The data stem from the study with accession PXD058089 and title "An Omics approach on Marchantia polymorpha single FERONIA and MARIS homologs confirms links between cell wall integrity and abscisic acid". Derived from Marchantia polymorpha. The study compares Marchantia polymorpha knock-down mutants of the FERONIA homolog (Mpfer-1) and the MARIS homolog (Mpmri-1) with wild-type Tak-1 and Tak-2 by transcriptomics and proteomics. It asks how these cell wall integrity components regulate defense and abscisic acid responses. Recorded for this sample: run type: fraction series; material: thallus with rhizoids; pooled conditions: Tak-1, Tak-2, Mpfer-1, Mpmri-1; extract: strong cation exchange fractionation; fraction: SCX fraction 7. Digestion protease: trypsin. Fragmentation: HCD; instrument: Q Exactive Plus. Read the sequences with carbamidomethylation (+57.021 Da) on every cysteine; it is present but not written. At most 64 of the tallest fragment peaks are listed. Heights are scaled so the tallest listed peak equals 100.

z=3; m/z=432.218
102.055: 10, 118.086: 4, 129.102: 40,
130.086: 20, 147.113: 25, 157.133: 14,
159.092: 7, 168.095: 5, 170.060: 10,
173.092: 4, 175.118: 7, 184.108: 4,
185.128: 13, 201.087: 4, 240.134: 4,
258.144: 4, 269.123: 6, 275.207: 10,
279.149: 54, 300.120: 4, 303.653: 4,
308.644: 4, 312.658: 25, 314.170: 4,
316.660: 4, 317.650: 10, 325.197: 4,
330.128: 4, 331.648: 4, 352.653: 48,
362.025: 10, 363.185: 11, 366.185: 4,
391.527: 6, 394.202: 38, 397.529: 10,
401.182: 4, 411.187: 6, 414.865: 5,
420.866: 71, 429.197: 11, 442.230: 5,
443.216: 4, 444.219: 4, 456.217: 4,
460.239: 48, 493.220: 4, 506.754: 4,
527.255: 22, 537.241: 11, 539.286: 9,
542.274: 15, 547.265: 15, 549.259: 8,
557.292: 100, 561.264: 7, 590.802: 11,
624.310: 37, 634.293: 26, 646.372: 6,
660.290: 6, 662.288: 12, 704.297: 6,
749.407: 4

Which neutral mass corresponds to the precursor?
1293.632 Da, calculated as (m/z − 1.00728) × 3.

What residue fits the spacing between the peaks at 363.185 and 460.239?
The match is proline (P): gap 97.054, residue mass 97.053.

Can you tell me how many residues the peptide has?
Number of residues: 12.

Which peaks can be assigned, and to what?
y1	147.113
y3	363.185
y4	460.239
y5	557.292
y5++	279.149
y9++	506.754
y10++	542.274
y11++	590.802
y11+++	394.202
y1-H2O	129.102
y1-NH3	130.086
y2-H2O	258.144
y3-H2O++	173.092
y4-H2O	442.230
y4-NH3	443.216
y5-H2O	539.286
b6-NH3++	303.653
a2	184.108
int PSD	300.120
int PAR	325.197
int PPSE	411.187
int RPSD	456.217
int PARPSD	624.310
Imm-E	102.055

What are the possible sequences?
NPARPSDPPSEK - almost certain, 99%